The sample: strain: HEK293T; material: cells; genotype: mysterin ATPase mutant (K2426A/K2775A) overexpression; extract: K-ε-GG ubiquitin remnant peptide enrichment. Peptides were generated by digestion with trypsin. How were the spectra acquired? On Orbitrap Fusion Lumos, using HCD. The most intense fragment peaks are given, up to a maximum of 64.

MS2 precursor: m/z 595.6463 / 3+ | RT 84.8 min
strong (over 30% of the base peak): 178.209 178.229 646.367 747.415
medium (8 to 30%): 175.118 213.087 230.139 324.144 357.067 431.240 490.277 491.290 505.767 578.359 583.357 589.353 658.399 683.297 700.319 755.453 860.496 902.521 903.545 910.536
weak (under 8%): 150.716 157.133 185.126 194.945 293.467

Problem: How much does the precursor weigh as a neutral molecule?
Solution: Multiplying (m/z − 1.00728) by 3 gives a neutral mass of 1783.917 Da.

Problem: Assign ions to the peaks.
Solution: y1 at 175.118 | b2 at 324.144 | y4 at 490.277 | y5 at 589.353 | y6 at 646.367 | b5 at 683.297 | y7 at 747.415 | y8 at 860.496

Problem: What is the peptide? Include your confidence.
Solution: HWMLDK[GG]LTGVFAPR
Certainty: confident
Close rivals: nothing close